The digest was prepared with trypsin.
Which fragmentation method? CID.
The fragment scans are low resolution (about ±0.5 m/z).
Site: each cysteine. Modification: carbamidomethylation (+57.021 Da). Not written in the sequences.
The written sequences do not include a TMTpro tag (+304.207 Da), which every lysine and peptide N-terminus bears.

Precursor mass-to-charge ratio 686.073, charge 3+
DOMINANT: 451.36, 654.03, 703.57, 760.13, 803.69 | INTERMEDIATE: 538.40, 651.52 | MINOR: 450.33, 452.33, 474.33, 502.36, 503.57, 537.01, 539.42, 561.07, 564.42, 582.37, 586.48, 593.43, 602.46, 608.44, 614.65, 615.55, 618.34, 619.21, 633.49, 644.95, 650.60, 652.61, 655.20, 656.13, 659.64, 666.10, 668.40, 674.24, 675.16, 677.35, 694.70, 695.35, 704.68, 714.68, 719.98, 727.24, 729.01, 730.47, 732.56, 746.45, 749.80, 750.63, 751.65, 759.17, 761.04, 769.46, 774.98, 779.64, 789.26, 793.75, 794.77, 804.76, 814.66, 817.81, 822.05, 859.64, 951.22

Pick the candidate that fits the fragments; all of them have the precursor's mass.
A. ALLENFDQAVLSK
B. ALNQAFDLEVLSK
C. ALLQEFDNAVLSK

C, sequence ALLQEFDNAVLSK. Per candidate, the matched b and y ions number 5 for A, 5 for B and 7 for C.

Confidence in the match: 0.99
Annotation: 654.03 (b9²⁺) | 703.57 (b10²⁺) | 760.13 (b11²⁺) | 803.69 (b12²⁺) | 451.36 (y1) | 538.40 (y2) | 651.52 (y3) | 750.63 (y4) | 652.61 (y3 isotope) | 452.33 (y1 isotope) | 644.95 (b9-H2O²⁺) | 539.42 (y2 isotope) | 859.64 (b5) | 751.65 (y4 isotope) | 602.46 (b3)